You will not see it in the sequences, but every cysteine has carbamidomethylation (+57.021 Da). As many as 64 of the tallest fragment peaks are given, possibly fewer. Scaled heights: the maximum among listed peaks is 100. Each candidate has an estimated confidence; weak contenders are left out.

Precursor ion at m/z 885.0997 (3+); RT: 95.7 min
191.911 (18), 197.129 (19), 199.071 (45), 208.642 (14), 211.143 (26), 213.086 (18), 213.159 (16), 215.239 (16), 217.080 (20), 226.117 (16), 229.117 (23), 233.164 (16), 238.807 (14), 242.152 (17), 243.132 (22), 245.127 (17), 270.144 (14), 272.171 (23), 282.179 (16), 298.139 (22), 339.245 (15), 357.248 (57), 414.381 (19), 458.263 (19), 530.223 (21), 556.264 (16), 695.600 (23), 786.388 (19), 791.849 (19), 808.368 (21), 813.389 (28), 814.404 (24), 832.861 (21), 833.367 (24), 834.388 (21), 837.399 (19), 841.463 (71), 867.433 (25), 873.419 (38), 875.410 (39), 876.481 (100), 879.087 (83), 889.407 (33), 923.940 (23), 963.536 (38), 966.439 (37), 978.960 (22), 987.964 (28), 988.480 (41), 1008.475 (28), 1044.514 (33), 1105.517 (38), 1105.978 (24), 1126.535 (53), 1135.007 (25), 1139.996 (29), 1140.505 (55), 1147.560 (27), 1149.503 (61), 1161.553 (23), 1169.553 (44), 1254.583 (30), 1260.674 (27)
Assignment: ESVSYLESQQNTFLIPTSFSPLK and a potassium ion in place of a proton (+37.956 Da), position not fixed by the fragments (confidence 0.40)
Precursor neutral mass: 2652.277 Da
Fragment assignments: 199.071: b2-H2O, 217.080: b2, 298.139: b3-H2O, 357.248: y3, 876.481: y8, 879.087: precursor-H2O+++, 978.960: y17-H2O++, 987.964: y17++, 1044.514: y18++, 1169.553: y20++

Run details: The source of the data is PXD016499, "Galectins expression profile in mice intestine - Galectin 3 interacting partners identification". In terms of species, the sample is from Mus musculus. Jejunum enterocyte lysates (Triton X-100/NP40); lactose-agarose pull-down with on-bead trypsin/LysC digestion, or Gal3-His Ni-NTA pull-down, SDS-PAGE band, in-gel digestion, StageTip desalting; nanoLC-MS/MS on Q Exactive HF-X or Orbitrap Fusion. Recorded for this sample: strain: C57BL/6; material: jejunum enterocytes. Peptides were produced with trypsin as the protease. Fragmentation = HCD.